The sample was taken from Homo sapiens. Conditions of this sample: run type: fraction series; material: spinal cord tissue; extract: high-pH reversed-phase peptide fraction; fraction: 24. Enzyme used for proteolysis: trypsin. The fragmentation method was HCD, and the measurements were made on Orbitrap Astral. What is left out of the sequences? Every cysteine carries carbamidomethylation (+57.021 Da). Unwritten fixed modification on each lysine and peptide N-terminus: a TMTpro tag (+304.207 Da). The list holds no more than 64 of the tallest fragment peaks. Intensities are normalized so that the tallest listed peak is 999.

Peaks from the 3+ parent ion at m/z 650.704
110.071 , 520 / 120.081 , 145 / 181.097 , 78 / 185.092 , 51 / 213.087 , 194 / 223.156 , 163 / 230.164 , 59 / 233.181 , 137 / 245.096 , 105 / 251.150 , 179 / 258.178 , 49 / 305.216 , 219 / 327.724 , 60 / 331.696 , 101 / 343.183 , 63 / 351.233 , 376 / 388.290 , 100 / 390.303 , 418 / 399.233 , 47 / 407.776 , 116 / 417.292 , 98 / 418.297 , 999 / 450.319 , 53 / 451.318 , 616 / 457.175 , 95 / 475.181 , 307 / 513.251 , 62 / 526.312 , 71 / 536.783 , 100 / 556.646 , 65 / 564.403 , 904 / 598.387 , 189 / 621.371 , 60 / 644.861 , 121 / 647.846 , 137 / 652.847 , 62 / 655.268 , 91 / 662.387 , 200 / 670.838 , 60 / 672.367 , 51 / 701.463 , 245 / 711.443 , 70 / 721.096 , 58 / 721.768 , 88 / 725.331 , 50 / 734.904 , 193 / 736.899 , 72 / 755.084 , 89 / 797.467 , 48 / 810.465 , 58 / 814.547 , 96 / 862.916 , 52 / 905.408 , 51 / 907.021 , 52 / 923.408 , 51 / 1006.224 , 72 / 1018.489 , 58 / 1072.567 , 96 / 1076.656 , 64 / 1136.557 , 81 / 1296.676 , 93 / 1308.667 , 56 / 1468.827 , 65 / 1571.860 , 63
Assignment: IPM(ox)PDFDLHLK - near certain
Monoisotopic mass: 1949.0942 Da
Bond coverage: 6 of 10
Source protein: Neuroblast differentiation-associated protein AHNAK (AHNAK, Q09666)
Position in protein: 2963-2973
Residues whose order the peaks leave open: P2-M3, P4-D7
Ion assignments:
* 110.071 = H immonium
* 120.081 = F immonium
* 185.092 = PD-CO internal
* 213.087 = PD internal
* 223.156 = LH-CO internal
* 245.096 = PM(ox) internal
* 251.150 = LH internal
* 305.216 = cleaved tag
* 351.233 = y3++
* 390.303 = a1
* 407.776 = y4++
* 418.297 = b1
* 451.318 = y1
* 457.175 = PM(ox)PD internal
* 475.181 = PDFD internal
* 564.403 = y2
* 598.387 = b3-CH4SO
* 644.861 = y8++
* 662.387 = b3
* 701.463 = y3
* 810.465 = b5-CH4SO
* 814.547 = y4
* 1072.567 = b7-CH4SO
* 1136.557 = b7